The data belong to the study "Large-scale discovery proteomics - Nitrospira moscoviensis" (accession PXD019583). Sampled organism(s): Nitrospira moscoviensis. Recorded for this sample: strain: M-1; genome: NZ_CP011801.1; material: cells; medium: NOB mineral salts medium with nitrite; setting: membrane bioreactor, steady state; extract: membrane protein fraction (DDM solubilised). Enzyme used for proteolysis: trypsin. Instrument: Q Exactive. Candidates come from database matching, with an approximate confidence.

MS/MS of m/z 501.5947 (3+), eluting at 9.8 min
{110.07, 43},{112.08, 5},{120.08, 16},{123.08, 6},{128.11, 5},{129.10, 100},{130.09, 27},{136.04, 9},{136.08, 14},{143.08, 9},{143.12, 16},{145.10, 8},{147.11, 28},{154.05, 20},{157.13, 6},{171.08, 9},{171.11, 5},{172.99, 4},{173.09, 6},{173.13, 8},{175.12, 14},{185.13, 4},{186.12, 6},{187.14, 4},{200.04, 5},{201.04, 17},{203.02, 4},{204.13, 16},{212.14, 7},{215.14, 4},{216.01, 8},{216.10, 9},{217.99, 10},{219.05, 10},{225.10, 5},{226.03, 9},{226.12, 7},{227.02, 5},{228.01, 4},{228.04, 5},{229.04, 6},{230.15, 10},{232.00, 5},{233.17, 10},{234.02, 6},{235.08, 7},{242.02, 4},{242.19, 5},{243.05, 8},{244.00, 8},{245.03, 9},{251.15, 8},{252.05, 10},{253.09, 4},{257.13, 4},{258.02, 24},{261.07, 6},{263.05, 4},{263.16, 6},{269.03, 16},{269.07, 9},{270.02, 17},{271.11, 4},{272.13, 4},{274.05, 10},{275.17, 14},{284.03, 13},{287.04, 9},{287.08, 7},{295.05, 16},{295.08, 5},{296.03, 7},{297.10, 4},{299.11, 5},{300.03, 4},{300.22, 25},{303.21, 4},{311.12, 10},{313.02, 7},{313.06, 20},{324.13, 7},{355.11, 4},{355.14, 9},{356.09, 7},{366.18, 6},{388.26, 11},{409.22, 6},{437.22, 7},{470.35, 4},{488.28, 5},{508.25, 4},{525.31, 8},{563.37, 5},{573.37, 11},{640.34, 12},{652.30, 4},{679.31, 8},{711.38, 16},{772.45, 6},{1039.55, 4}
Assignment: SM[+15.9949]TKSQIADHLAGK (0.99)
Modified residues: oxidation on M2; Chemical formula: C62H107N19O22S; Calculated monoisotopic mass: 1501.7559 Da; Mass error: +4.2 ppm; Share of listed intensity explained: 34%; Bond coverage: 10 of 13; Protein match: Viral histone-like protein (hupB, A0A0K2GIF8); Position in protein: 4-17
Ion assignments: y1-H2O (129.10); H immonium (110.07); y1 (147.11); y1-NH3 (130.09); y2 (204.13); y7 (711.38); y3 (275.17); y6 (640.34); y4 (388.26); b2-CH4SO (171.08); b6 (679.31); y5 (525.31); b2 (235.08); int(IADH) (437.22); int(ADH) (324.13); y2-H2O (186.12); int(DHL) (366.18); y5²⁺ (263.16); b3-CH4SO (272.13); y10 (1039.55)